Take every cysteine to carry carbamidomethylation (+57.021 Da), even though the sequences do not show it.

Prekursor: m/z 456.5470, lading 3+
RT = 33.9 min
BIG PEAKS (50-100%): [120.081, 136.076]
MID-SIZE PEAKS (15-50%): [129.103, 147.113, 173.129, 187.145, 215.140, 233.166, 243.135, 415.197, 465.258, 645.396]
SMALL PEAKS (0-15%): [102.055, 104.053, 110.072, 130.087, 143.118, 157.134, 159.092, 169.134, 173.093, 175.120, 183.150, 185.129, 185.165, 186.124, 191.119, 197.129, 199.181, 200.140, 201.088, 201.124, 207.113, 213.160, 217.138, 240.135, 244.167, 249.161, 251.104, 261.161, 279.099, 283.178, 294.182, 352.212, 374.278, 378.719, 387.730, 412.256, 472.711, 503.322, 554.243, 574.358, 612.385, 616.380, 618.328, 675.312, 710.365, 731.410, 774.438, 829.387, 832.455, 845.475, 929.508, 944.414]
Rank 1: FLYDGPHDEFK - 0.99
Chemical formula: C65H86N14O19 | Matched intensity: 46% | Neutral mass: 1366.619 Da
Ions assigned:
* 147.113 = y1
* 294.182 = y2
* 675.312 = y5
* 829.387 = y7
* 415.197 = y7++
* 944.414 = y8
* 472.711 = y8++
* 554.243 = y9++
* 261.161 = b2
* 129.103 = y1-H2O
* 130.087 = y1-NH3
* 233.166 = a2
* 102.055 = imm(E)
* 110.072 = imm(H)
* 120.081 = imm(F)
* 136.076 = imm(Y)

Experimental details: Recorded for this sample: organism: mouse cecal microbiota; treatment: 100% U-13C glucose labelling; medium: deoxygenated M9 medium with 0.3 g/L sodium thioglycolate; setting: anaerobic incubation. Digest: trypsin. The peptide ions were fragmented by HCD; the mass spectrometer was Orbitrap Fusion Lumos.